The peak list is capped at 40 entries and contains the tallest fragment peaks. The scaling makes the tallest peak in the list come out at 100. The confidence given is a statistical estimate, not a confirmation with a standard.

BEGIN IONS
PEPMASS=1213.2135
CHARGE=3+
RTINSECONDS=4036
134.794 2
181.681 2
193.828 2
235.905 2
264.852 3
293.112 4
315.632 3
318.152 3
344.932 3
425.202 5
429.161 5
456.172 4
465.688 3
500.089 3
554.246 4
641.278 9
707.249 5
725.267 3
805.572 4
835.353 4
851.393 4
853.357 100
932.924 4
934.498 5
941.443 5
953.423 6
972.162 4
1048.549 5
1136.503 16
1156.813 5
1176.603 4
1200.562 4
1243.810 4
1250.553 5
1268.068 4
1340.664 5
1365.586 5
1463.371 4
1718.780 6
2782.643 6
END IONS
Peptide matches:
#1 VNELHDLLNQYSYEYYVEDNPSVPDSEYDK [90%]
Modified residues: none | Elemental formula: C162H229N37O59 | Precursor mass error: +3.6 ppm | Order not shown by the fragments: V1-L8, Y11-E14, Y16-E18, P21-V23, P24-D25, Y28-K30
Annotation: 853.357 y7 | 1136.503 y10 | 641.278 y5 | 1718.780 b14 | 1048.549 b9 | 934.498 b8 | 1250.553 y11 | 707.249 PDSEYD internal | 1365.586 y12 | 941.443 b15++ | 429.161 PDSE internal | 425.202 y3 | 851.393 b14-NH3++ | 835.353 y7-H2O | 932.924 b15-NH3++ | 554.246 y4 | 293.112 YE internal | 1176.603 b10 | 456.172 EDNP internal

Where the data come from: The sample was obtained from Staphylococcus aureus. The sample: extract: insoluble protein fraction, trypsin digest. Protein cleavage by trypsin. Analysis was carried out on Q Exactive.